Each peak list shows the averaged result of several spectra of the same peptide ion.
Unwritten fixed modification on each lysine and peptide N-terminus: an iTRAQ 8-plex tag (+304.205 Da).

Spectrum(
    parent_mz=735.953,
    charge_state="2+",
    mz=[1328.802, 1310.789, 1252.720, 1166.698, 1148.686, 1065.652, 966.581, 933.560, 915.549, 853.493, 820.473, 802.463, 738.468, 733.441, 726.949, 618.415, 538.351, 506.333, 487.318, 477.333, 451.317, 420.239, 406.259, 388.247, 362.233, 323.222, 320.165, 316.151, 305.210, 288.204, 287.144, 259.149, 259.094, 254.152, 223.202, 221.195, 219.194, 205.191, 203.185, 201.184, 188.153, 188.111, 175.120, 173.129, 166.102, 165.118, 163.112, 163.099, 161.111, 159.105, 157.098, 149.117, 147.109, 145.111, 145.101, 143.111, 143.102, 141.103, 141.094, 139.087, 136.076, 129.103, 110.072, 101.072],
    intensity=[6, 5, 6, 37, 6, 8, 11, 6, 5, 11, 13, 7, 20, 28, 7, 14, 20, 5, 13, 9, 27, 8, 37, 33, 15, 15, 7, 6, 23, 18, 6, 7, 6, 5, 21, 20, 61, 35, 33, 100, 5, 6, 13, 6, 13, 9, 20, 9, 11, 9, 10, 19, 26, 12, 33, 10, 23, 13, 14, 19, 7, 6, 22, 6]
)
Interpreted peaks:
y1 +K	451.317
y2 +S	538.351
y4 +SL	738.468
y5 +D	853.493
y6 +L	966.581
y7 +V	1065.652
b1 +T	406.259
b3 +VL	618.415
b4 +D	733.441
b5 +S	820.473
b6 +L	933.560
b2-H2O	487.318
b5-H2O	802.463
b6-H2O	915.549
a2	477.333
p-H2O^2	726.949
LDS internal	316.151
tag ion	305.210
Interpretation: TVLDSLSK (confidence 99%)
Modifications: only the fixed ones
Formula: C51[13C]14H115N15[15N]2O20
Monoisotopic mass: 1469.8915 Da
Bonds covered: 7 of 7
Source protein: Phosphoglycerate kinase (pgk, P0A799)
Residues the ladder does not order: none

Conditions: This sample is of Escherichia coli origin. Method used for fragmentation: HCD.